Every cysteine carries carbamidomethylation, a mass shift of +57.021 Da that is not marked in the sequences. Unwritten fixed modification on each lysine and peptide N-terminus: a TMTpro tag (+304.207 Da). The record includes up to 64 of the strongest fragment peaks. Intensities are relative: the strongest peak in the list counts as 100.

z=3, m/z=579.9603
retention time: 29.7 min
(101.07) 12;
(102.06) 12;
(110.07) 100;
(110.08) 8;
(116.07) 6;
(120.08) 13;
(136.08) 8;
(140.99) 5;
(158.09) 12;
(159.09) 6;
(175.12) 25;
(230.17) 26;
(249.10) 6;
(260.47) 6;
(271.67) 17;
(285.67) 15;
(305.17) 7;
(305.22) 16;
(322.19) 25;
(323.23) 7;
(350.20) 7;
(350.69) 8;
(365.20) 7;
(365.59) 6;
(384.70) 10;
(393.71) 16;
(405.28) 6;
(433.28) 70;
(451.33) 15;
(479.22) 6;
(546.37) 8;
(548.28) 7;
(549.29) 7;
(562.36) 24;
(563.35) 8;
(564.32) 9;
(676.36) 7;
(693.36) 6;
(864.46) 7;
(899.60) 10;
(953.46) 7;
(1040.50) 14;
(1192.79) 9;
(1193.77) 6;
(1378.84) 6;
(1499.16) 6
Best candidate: QHESMQELEFR
Confidence: confident, 99%
Next best: none close
Modifications: only the fixed ones
Formula: C68[13C]7H117N19[15N]2O24S
Precursor mass error: +6.6 ppm
From protein: Serine/threonine-protein kinase TAO1 (Taok1, Q5F2E8)
Location: 655-665
Protein's organism: Mus musculus
Precursor neutral mass: 1736.859 Da
Residues the ladder does not order: M5-Q6, L8-E9
Fragment annotation: immonium Q at 101.07, immonium E at 102.06, immonium H at 110.07, immonium F at 120.08, y1-NH3 at 158.09, y1 at 175.12, b2^2 at 285.67, y2-NH3 at 305.17, tag ion at 305.22, y2 at 322.19, b3^2 at 350.20, b4-H2O^2 at 384.70, b4^2 at 393.71, a1 at 405.28, b1 at 433.28, y4 at 564.32, y5 at 693.36

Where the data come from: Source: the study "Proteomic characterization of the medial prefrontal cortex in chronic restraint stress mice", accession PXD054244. The sample is from Mus musculus. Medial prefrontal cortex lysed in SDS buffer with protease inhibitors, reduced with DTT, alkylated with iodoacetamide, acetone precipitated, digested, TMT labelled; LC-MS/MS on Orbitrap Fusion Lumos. Recorded for this sample: material: medial prefrontal cortex. The protease used was trypsin. For these measurements the instrument was Orbitrap Fusion Lumos.